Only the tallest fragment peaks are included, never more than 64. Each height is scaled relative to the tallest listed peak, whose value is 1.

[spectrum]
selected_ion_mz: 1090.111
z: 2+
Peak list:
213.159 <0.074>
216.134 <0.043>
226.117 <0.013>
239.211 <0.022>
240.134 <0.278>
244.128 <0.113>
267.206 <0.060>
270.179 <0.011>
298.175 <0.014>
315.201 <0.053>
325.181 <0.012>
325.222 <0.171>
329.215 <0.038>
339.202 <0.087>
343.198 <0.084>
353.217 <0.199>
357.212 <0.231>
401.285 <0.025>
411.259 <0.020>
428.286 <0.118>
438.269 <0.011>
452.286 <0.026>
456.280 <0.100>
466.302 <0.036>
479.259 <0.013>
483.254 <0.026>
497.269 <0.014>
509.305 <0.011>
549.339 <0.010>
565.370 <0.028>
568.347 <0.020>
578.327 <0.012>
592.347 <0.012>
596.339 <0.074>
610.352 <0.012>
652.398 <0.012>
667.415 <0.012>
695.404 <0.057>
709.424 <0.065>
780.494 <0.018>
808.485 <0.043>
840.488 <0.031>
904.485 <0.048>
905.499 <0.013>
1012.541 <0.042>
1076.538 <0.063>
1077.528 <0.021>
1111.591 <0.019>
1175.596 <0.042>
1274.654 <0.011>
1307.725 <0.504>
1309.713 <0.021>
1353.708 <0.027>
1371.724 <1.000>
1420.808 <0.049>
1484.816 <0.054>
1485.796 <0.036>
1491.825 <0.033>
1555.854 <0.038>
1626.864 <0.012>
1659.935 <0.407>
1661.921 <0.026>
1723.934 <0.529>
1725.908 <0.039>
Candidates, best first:
  IVSGVPAAIPVVGDQM[+15.9949]VELLR (prob. 98%)
Mods: oxidation on M16 | Theoretical neutral mass: 2178.2082 Da | Intensity explained: 82% | Cleavages seen: 12 of 20 | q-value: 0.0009 | Source protein: Cytochrome b6 (petB, P28056)
Explained peaks: b2 (213.159), internal VSG-H2O (226.117), internal PAA (240.134), internal VSG (244.128), a4 (329.215), b4-H2O (339.202), internal VSGV (343.198), internal PAAI (353.217), b4 (357.212), y3 (401.285), a5 (428.286), b5-H2O (438.269), b5 (456.280), internal PAAIPV (549.339), a8 (667.415), b8 (695.404), a9 (780.494), b9 (808.485), y7-CH4SO (840.488), y7 (904.485), y9-CH4SO (1012.541), y9 (1076.538), y10 (1175.596), y11 (1274.654), y12-CH4SO (1307.725), y12-H2O (1353.708), y12 (1371.724), y13-CH4SO (1420.808), y13 (1484.816), y14 (1555.854), y15 (1626.864), y16-CH4SO (1659.935), y16 (1723.934)

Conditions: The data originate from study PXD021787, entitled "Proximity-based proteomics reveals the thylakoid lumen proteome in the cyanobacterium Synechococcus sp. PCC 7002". The study covers Synechococcus sp. and Picosynechococcus sp. PCC 7002. Sample conditions: strain: PCC 7002; material: cells; medium: A+ medium, 37 °C, continuous light; treatment: biotin-phenol 2.5 mM 30 min then H2O2 10 mM 1 min (APEX2 labelling); extract: streptavidin enrichment of biotinylated proteins, on-bead trypsin digest. The peptides come from proteins digested with trypsin. Acquired on Q Exactive HF-X. These are deconvoluted peaks, so an ion of higher charge, the precursor included, can appear at its 1+ m/z.